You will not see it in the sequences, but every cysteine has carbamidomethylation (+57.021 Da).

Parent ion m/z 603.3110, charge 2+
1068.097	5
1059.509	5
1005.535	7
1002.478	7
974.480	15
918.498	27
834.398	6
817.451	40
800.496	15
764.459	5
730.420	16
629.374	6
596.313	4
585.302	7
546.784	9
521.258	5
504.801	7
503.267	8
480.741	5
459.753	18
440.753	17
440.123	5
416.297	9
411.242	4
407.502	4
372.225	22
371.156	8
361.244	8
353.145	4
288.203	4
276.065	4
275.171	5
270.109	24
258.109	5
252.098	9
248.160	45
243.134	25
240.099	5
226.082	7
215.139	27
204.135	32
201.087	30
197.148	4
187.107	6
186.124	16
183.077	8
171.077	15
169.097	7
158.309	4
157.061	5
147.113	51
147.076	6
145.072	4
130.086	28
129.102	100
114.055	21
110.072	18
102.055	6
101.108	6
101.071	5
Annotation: y1 = 147.113, y2 = 204.135, y3 = 275.171, y4 = 372.225, y6 = 629.374, y7 = 730.420, y8 = 817.451, y9 = 918.498, y9++ = 459.753, y10 = 1005.535, y10++ = 503.267, y11++ = 546.784, b1 = 114.055, b2 = 201.087, b8 = 834.398, b10 = 1002.478, b11 = 1059.509, y1-H2O = 129.102, y1-NH3 = 130.086, y2-H2O = 186.124, y2-NH3 = 187.107, b2-H2O = 183.077, b3-H2O = 270.109, b4-H2O = 371.156, b11-H2O++ = 521.258, int. PA = 169.097, imm. K = 101.108
Top hit: (+42.01)-ASSTSTRTPAGK
Confidence: 99%
Close rivals: -
Calculated monoisotopic mass: 1204.6048 Da
Precursor error: +2.2 ppm
Cleavages seen: 10 of 11
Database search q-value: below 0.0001
Order not shown by the fragments: R7-T8

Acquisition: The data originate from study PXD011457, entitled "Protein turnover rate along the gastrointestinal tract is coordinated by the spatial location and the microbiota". The sample was sourced from Mus musculus. Recorded for this sample: fraction: SAX fraction pH 11. Protease for the digest: trypsin. Ion dissociation was performed by HCD.